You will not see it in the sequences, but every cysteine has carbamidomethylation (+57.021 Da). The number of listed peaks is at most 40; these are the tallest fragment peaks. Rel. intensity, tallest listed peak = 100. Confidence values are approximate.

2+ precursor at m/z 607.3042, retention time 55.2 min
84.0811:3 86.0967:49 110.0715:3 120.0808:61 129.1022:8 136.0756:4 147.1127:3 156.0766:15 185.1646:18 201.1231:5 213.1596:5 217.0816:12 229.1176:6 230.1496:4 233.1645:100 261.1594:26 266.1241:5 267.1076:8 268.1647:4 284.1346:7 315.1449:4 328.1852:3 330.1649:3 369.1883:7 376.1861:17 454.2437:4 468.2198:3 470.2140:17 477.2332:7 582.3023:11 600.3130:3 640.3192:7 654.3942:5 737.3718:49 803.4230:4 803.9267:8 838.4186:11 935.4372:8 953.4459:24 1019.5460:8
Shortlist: {"FIDTPGIWQH": 0.99}
Formula: C58H80N14O15
Monoisotopic mass: 1212.5928 Da
Error: +0.9 ppm
Share of listed intensity explained: 86%
Organism: Synechocystis sp.
Termini: one end was not made by the enzyme
Stretches of unproven order: F1-I2, G6-I7
What each peak is: y1 = 156.0766, y2 = 284.1346, y3 = 470.2140, y5 = 640.3192, y6 = 737.3718, y6++ = 369.1883, y7 = 838.4186, y8 = 953.4459, b2 = 261.1594, b3 = 376.1861, b4 = 477.2332, y2-H2O = 266.1241, y2-NH3 = 267.1076, y8-H2O = 935.4372, y8-H2O++ = 468.2198, a2 = 233.1645, int. ID-CO = 201.1231, int. DT = 217.0816, int. ID = 229.1176, int. PGI = 268.1647, int. WQ = 315.1449, int. IDT = 330.1649, int. PGIW = 454.2437, int. PGIWQ = 582.3023, L/I immonium = 86.0967, H immonium = 110.0715, F immonium = 120.0808

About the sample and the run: Derived from Synechocystis sp. PCC 6803 substr. GT-S. Experimental condition: treatment: BS3 chemical cross-linking. Protease: trypsin. Source instrument: Q Exactive HF.